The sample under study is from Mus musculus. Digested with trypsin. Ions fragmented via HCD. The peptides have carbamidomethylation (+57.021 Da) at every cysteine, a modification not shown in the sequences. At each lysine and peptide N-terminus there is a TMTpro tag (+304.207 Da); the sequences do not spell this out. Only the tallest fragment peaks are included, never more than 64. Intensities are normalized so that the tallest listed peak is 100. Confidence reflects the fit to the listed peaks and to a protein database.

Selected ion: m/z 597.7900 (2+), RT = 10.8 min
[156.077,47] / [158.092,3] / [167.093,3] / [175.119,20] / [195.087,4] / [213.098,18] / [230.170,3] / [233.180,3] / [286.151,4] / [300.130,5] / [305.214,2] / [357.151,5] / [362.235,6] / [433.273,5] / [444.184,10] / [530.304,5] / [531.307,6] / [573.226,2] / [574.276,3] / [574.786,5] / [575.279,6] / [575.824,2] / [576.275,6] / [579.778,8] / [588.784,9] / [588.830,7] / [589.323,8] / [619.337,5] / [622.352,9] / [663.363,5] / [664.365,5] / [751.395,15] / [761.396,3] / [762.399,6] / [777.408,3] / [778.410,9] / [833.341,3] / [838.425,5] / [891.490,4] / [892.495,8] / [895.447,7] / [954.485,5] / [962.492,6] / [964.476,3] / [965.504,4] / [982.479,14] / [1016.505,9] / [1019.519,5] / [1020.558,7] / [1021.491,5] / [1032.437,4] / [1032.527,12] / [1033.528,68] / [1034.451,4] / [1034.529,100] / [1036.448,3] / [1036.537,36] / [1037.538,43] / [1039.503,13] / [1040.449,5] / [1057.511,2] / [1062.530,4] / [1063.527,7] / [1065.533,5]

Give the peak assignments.
156.077 = y1, 213.098 = y2, 300.130 = y3, 357.151 = y4, 444.184 = y5, 573.226 = y6, 833.341 = y8, 362.235 = b1, 622.352 = b3, 751.395 = b4, 838.425 = b5, 895.447 = b6, 982.479 = b7, 1039.503 = b8, 195.087 = y2-H2O, 964.476 = b7-H2O, 1021.491 = b8-H2O, 954.485 = a7, 588.784 = p-H2O++, 305.214 = whole tag

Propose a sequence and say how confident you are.
GPYESGSGH
Confidence: 99%

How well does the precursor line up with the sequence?
The calculated m/z equals 597.7892; accordingly, the error equals +1.4 ppm.

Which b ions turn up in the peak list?
b1, b3, b4, b5, b6, b7 and b8.